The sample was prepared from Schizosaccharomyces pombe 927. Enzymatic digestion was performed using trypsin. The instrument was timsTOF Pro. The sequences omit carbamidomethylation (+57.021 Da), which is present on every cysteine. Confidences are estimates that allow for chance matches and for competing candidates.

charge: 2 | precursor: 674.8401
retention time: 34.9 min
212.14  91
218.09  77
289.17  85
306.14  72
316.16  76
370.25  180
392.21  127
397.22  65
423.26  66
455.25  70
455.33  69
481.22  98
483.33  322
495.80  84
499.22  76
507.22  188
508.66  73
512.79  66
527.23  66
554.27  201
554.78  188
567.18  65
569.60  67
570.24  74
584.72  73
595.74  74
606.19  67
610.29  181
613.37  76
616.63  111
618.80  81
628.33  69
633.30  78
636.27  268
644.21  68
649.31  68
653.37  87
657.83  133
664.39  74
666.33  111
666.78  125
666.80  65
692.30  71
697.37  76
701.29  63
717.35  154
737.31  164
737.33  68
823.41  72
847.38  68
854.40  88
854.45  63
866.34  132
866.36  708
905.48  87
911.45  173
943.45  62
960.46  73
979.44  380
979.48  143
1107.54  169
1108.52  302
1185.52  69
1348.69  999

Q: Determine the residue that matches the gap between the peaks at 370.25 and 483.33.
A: Gap 113.08: leucine or isoleucine (L/I), residue mass 113.08.

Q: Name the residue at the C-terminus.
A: Lysine, i.e. K.

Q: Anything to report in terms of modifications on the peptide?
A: No reportable modification.

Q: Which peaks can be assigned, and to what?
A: b3 at 370.25 | y8-H2O^2 at 481.22 | b4 at 483.33 | y4 at 507.22 | y9^2 at 554.27 | y5 at 636.27 | prec-NH3^2 at 666.33 | y6 at 737.31 | y7 at 866.36 | y8 at 979.44 | y9 at 1107.54 | b10-NH3 at 1185.52

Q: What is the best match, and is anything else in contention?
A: LQKLETEDMNK, very strong

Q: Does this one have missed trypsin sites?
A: 1 found, after K3.

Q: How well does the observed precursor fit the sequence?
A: Referenced to the computed m/z of 674.8425, the error is -3.5 ppm.

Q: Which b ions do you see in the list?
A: b3 and b4.

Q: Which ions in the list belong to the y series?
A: y4, y5, y6, y7, y8 and y9.